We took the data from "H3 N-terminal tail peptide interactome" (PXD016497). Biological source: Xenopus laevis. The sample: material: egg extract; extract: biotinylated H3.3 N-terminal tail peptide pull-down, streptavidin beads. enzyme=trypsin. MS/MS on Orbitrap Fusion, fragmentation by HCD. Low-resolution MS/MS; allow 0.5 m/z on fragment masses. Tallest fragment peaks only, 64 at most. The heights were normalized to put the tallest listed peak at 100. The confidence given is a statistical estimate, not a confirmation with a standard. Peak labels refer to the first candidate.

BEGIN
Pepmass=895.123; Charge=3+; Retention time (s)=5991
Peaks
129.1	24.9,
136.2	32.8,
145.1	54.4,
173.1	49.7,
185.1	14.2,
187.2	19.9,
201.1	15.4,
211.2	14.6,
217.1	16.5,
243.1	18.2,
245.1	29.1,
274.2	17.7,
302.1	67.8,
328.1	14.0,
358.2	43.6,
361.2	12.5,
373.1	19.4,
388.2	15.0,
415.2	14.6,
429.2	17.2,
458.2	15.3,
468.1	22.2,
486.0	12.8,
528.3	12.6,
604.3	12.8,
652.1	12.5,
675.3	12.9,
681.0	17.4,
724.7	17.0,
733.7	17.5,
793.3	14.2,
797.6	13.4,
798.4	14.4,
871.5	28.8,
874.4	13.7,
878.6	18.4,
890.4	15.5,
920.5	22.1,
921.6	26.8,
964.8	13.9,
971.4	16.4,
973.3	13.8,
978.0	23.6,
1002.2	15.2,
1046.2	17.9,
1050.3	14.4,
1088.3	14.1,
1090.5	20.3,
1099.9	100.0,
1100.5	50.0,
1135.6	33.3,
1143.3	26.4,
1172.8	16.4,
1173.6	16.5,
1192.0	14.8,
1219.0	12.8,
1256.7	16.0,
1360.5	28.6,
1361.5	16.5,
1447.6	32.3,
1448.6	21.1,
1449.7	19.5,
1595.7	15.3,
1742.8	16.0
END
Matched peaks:
388.2 → y3
675.3 → y6
1360.5 → y12
681.0 → y12^2
1447.6 → y13
724.7 → y13^2
871.5 → y15^2
978.0 → y17^2
652.1 → y17^3
1099.9 → y19^2
733.7 → y19^3
1135.6 → y20^2
1192.0 → y21^2
173.1 → b2
302.1 → b3
415.2 → b4
486.0 → b5
129.1 → y1-H2O
1090.5 → y19-H2O^2
468.1 → b5-H2O
145.1 → a2
274.2 → a3
458.2 → a5
1361.5 → y12+i
1448.6 → y13+i
Call: TAELAPFIVFFSPTDKDESEALQK
Posterior probability: 99%
Also possible: none found
Modified residues: none | Chemical formula: C123H187N27O40 | Calculated monoisotopic mass: 2682.3429 Da | Share of listed intensity explained: 49% | Cleavages seen: 10 of 23 | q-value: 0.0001 | Neutral mass: 2682.347 Da | Order not fixed by the main ion series: T1-A2, P6-F7, I8-V9, P13-E18, S19-A21, L22-K24